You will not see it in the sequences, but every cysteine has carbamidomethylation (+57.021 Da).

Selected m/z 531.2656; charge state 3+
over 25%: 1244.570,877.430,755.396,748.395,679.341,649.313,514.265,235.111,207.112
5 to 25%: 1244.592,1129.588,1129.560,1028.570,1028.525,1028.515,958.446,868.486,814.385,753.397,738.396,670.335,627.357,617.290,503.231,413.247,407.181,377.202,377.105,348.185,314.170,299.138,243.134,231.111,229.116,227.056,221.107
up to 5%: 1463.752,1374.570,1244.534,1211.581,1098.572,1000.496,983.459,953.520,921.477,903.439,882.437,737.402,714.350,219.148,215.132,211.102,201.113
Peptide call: SFLDTCLQLHTEK (very high)
PTMs: only the fixed ones
Monoisotopic mass: 1590.7712 Da
Mass error: +2.4 ppm
Intensity explained: 50%
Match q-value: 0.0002
Precursor neutral mass: 1590.775 Da
Residues the ladder does not order: S1-F2, Q8-L9, T11-K13
Peak annotations: 207.11 a2+, 679.34 y11++, 235.11 b2+, 514.27 y4+, 755.40 y6+, 377.20 y3+, 868.49 y7+, 1028.52 y8+, 670.34 y11-H2O++, 1244.59 y10+, 229.12 int(LD), 1129.56 y9+, 737.40 y6-H2O+

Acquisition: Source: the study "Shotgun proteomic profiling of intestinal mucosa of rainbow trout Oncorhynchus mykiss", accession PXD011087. The sample analysed here came from Oncorhynchus mykiss. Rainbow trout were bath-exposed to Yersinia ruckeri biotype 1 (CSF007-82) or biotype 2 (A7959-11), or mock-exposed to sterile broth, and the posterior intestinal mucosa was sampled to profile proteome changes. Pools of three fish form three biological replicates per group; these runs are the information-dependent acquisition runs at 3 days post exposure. Experimental condition: material: posterior intestinal mucosa; treatment: Yersinia ruckeri biotype 1 (CSF007-82) bath exposure; time: 3 days post exposure; extract: FASP tryptic digest. Enzymatic digestion was performed using trypsin. Spectra from TripleTOF 5600.